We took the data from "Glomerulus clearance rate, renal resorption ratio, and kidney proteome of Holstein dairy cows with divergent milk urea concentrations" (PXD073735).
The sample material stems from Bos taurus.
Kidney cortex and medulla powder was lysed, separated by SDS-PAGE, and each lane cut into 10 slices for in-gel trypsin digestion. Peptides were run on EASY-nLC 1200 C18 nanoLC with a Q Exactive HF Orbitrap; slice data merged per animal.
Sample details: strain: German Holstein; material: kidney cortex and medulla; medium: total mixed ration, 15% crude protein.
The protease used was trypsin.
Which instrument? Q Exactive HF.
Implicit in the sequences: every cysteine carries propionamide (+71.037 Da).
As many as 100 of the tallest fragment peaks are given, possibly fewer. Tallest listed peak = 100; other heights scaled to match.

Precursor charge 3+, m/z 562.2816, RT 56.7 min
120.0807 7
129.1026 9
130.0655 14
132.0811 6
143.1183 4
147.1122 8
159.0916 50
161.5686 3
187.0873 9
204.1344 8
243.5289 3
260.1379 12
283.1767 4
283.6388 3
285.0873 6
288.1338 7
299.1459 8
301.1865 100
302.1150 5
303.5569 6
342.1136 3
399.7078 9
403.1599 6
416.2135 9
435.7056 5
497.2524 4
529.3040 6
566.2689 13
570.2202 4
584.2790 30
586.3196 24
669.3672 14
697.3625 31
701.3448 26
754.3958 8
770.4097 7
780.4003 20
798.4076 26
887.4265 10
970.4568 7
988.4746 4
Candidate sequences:
1. [+27.9949]-NRPTSITWDGLDPGK | highly likely
Modified residues: formylation on the N-terminus; Elemental formula: C73H113N21O25; Theoretical neutral mass: 1683.8216 Da; Share of listed intensity explained: 87%; Bonds covered: 12 of 14; Organism: Bos taurus; Observed mass: 1683.823 Da
Peaks accounted for:
129.1026,y1-H2O
147.1122,y1
159.0916,W immonium
204.1344,y2
260.1379,TW-CO internal
283.1767,y3-H2O
283.6388,b5-H2O++
288.1338,TW internal
299.1459,b2
301.1865,y3
302.1150,WD internal
399.7078,b7++
403.1599,TWD internal
416.2135,y4
435.7056,y8-NH3++
497.2524,b4
529.3040,y5
566.2689,b5-H2O
584.2790,b5
586.3196,y6
669.3672,a6
697.3625,b6
701.3448,y7
770.4097,a7
780.4003,b7-H2O
798.4076,b7
887.4265,y8
970.4568,y9-H2O
988.4746,y9